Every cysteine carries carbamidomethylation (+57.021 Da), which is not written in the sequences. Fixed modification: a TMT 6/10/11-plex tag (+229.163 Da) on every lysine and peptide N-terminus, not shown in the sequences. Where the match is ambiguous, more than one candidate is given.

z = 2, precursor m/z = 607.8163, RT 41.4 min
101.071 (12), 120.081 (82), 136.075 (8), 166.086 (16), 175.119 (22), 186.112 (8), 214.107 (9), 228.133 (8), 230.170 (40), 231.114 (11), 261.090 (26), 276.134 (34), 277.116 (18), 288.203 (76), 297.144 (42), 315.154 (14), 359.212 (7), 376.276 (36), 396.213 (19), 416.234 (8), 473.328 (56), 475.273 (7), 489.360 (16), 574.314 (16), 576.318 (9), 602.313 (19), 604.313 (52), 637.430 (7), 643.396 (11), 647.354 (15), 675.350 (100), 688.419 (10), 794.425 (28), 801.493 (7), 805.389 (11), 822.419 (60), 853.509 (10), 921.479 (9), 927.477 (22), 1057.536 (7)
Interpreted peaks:
- 101.071: immonium Q
- 120.081: immonium F
- 166.086: y1
- 230.170: tag ion
- 276.134: y2-18
- 277.116: y2-17
- 475.273: b3
- 576.318: a4
- 604.313: b4
- 647.354: a5
- 675.350: b5
- 794.425: a6
- 822.419: b6
- 921.479: b7
Sequence: STGEAFVQF
Posterior probability: 0.99
Modified residues: only the fixed ones
Molecular formula: C53[13C]4H84N11[15N]O17
Monoisotopic mass: 1213.6182 Da
Precursor error: -0.1 ppm
Cleavages seen: 6 of 8
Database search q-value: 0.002
Neutral mass: 1213.618 Da
Termini: one end was not made by the enzyme
Order not shown by the fragments: S1-G3

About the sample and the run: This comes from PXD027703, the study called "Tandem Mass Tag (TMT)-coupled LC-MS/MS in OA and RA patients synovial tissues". Origin (species): Homo sapiens. Recorded for this sample: run type: fraction series; material: synovial tissue; mixed groups: rheumatoid arthritis pools and osteoarthritis pools; extract: high pH reversed-phase peptide fraction. Proteins were digested with trypsin. MS2 spectra: HCD, acquired on Q Exactive.